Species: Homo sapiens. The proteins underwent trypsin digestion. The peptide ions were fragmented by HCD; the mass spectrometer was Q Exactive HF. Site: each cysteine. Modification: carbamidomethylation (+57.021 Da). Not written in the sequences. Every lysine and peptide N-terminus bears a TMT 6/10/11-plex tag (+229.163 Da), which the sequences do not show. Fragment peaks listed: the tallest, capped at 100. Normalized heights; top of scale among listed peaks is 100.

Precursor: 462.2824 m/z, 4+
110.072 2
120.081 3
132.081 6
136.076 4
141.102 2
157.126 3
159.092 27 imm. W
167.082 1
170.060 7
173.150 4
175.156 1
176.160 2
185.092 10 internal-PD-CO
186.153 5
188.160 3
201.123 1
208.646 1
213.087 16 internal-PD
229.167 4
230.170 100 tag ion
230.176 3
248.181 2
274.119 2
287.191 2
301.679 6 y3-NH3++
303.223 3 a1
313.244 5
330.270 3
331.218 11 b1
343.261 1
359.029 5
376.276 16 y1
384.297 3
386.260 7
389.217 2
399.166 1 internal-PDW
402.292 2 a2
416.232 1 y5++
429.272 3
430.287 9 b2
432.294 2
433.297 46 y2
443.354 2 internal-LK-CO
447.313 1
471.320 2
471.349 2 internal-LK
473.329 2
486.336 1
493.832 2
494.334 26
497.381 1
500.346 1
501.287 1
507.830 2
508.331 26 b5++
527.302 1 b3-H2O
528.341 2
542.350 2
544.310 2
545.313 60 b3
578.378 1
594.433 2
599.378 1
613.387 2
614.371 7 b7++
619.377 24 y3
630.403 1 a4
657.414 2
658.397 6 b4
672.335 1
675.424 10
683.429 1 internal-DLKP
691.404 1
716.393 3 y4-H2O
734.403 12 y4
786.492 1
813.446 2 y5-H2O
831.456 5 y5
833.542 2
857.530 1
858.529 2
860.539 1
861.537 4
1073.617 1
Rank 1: TVDLKPDWGK
Chance of being right: 99%
Could also be: none
Modified residues: only the fixed ones; Precursor error: +2.0 ppm; Share of listed intensity explained: 71%; Cleavages seen: 9 of 9; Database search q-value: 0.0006; From protein: Stress-induced-phosphoprotein 1 (STIP1, P31948); Protein's organism: Homo sapiens; Residues the ladder does not order: none